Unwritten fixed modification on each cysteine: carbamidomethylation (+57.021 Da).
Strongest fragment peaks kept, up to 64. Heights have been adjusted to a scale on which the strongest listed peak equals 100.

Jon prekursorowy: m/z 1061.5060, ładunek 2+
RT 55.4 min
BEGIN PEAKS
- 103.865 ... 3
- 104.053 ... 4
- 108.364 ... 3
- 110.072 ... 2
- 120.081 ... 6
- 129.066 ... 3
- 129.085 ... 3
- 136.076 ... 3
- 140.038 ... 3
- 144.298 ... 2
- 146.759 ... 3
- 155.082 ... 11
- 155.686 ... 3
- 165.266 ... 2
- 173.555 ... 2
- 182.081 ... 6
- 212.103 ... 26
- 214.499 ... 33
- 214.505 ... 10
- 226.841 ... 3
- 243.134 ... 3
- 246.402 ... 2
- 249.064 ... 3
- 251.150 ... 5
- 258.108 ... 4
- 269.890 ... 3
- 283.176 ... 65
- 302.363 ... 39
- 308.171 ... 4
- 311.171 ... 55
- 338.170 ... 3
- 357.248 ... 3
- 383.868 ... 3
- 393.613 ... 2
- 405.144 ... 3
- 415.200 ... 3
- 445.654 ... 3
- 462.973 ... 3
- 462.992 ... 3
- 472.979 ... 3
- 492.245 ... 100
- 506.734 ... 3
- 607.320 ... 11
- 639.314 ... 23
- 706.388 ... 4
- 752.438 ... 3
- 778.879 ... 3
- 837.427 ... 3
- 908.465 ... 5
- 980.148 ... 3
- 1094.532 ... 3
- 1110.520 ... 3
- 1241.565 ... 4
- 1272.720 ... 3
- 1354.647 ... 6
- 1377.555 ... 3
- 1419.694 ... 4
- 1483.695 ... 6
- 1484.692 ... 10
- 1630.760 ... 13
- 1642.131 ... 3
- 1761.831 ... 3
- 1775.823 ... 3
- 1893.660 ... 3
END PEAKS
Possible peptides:
1. LHGLADVMAGEM(ox)IEFPGGVY [99%]
PTMs: oxidation on M12
Molecular formula: C95H144N22O29S2
Error: +3.0 ppm
Matched intensity: 56%
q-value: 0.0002
Residues whose order the peaks leave open: L1-H2, L4-D6, G10-E11, P16-G17, G18-V19
Assigned peaks: 492.245 y_5 | 311.171 internal PGGV | 212.103 internal PGG | 639.314 y_6 | 1630.760 b_15 | 607.320 b_6 | 1484.692 b_14 isotope | 182.081 y_1 | 1354.647 b_13 | 120.081 Imm-F | 1483.695 b_14 | 908.465 b_9 | 251.150 b_2 | 706.388 b_7 | 1241.565 b_12 | 1419.694 b_14-CH4SO | 104.053 Imm-M | 258.108 internal AGE | 308.171 b_3 | 1094.532 b_11 | 837.427 b_8 | 405.144 internal AGEM(ox) | 338.170 y_3 | 136.076 Imm-Y | 110.072 Imm-H

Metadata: The sample material stems from Legionella pneumophila. The protease here was trypsin. Measured on Q Exactive (HCD).